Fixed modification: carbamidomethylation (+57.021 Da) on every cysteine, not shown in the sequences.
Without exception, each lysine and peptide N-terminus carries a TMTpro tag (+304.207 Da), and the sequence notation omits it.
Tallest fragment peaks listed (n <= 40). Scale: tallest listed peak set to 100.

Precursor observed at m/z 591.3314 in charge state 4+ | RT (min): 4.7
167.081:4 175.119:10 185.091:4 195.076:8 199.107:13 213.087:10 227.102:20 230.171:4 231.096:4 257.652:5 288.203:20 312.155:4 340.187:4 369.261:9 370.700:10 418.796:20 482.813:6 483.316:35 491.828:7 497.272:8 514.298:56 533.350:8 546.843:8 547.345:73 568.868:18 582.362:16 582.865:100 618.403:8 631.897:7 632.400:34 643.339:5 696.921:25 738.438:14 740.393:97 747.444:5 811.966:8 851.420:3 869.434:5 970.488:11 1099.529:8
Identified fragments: y1 175.12, EP-CO internal 199.11, ET-H2O internal 213.09, EP internal 227.10, ET internal 231.10, y4 2+ 257.65, y2 288.20, PEL internal 340.19, b1 2+ 369.26, y6 2+ 370.70, b2 2+ 418.80, b3 2+ 483.32, y4-NH3 497.27, y4 514.30, b4 2+ 547.35, b5 2+ 582.87, b6 2+ 632.40, y5 643.34, b7 2+ 696.92, b8-H2O 2+ 738.44, y6 740.39, b8 2+ 747.44, b9 2+ 811.97, y7-H2O 851.42, y7 869.43, y8 970.49, y9 1099.53
Best candidate: KVEQAVETEPEPELR
Confidence: high
Other contenders: -
Modifications: only the fixed ones
Molecular formula: C91[13C]14H174N22[15N]4O34
Calculated mass: 2361.3037 Da
Error: -3.0 ppm
Backbone bonds with an ion: 13 of 14
From protein: Apolipoprotein E (APOE, P02649)
Organism: Homo sapiens
Residues the ladder does not order: P12-E13

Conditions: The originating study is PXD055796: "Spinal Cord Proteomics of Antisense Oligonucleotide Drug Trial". Species: Homo sapiens. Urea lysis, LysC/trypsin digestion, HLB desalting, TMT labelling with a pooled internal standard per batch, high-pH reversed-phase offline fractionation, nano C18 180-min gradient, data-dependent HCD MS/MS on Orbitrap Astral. Experimental condition: run type: fraction series; material: spinal cord tissue; extract: high-pH reversed-phase peptide fraction; fraction: 56. Proteins were cut into peptides with trypsin. Acquired on Orbitrap Astral with HCD.